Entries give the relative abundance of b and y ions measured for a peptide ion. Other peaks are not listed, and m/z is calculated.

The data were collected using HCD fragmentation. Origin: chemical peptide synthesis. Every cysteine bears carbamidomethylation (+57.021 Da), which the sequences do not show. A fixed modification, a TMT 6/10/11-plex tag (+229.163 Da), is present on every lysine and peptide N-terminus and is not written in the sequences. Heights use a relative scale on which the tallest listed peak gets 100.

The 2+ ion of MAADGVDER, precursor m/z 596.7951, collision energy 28
304.162: 100% "y2"; 889.429: 62% "b7"; 618.312: 31% "b4"; 575.278: 26% "y5"
175.119: 9% "y1"; 1018.471: 6% "b8"; 361.211: 5% "b1"; 774.402: 4% "b6"
432.248: 3% "b2"; 675.333: 3% "b5"; 832.380: 3% "y8"; 503.285: 2% "b3"
690.305: 1% "y6"

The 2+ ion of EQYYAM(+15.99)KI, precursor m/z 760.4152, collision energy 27
694.868: 100% "b7 2+"; 359.213: 82% "b1"; 487.271: 59% "b2"; 650.335: 55% "b3"
813.398: 45% "b4"; 707.432: 38% "y4"; 884.435: 35% "b5"; 870.496: 32% "y5"
1033.559: 32% "y6"; 489.360: 28% "y2"; 1161.618: 28% "y7"; 636.395: 23% "y3"

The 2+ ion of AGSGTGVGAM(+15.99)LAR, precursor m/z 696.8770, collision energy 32
175.119: 100% "y1"; 301.207: 67% "b1"; 759.420: 67% "b7"; 887.478: 50% "b9"
358.229: 33% "b2"; 445.261: 33% "b3"; 603.330: 33% "b5"; 660.351: 33% "b6"
816.441: 33% "b8"; 1092.547: 33% "y12"; 359.240: 17% "y3"; 502.282: 17% "b4"
1034.514: 17% "b10"; 1218.635: 17% "b12"

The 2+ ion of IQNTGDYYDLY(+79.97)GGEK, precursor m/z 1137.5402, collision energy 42
343.254: 100% "b1"; 376.276: 77% "y1"; 471.313: 68% "b2"; 858.452: 63% "b6"
619.361: 48% "y4"; 585.356: 38% "b3"; 562.340: 22% "y3"; 505.318: 18% "y2"
975.475: 16% "y6"; 686.403: 13% "b4"; 1299.605: 13% "b9"; 743.425: 11% "b5"
862.391: 11% "y5"; 1021.515: 7% "b7"; 1090.502: 6% "y7"; 1184.578: 6% "b8"
1253.565: 4% "y8"

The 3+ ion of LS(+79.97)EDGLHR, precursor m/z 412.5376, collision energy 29
312.178: 100% "y2"; 241.645: 80% "y4 2+"; 175.119: 38% "y1"; 482.283: 37% "y4"
156.593: 36% "y2 2+"; 299.159: 24% "y5 2+"; 425.262: 22% "y3"; 213.135: 14% "y3 2+"
597.310: 12% "y5"; 343.254: 11% "b1"; 811.344: 5% "b5"; 754.322: 3% "b4"
510.253: 2% "b2"; 639.295: 2% "b3"

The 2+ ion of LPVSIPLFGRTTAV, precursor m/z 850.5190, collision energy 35
1357.784: 100% "y13"; 343.254: 81% "b1"; 961.547: 56% "y9"; 626.407: 23% "b4"
739.492: 20% "b5"; 1161.663: 13% "y11"; 1074.631: 8% "y10"; 539.375: 7% "b3"
1260.731: 5% "y12"; 440.307: 4% "b2"; 655.413: 4% "b10 2+"; 949.628: 4% "b7"
604.341: 3% "y6"; 751.410: 3% "y7"; 791.980: 3% "b13 2+"; 679.396: 2% "y13 2+"
756.461: 2% "b12 2+"; 864.494: 2% "y8"; 1096.697: 2% "b8"; 1153.718: 1% "b9"

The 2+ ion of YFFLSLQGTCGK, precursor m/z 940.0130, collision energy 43
393.234: 100% "b1"; 540.302: 68% "b2"; 687.370: 47% "b3"; 433.297: 23% "y2"
376.276: 20% "y1"; 751.397: 20% "y5"; 800.454: 20% "b4"; 887.486: 18% "b5"
593.328: 17% "y3"; 694.376: 8% "y4"; 879.456: 7% "y6"; 1079.572: 6% "y8"
992.540: 4% "y7"; 1000.570: 3% "b6"; 1128.629: 2% "b7"; 1192.656: 2% "y9"

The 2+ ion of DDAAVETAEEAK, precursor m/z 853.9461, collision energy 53
460.224: 100% "b2"; 345.197: 33% "b1"; 531.261: 33% "b3"; 602.298: 22% "b4"
376.276: 6% "y1"; 447.313: 4% "y2"; 701.367: 4% "b5"; 830.409: 3% "b6"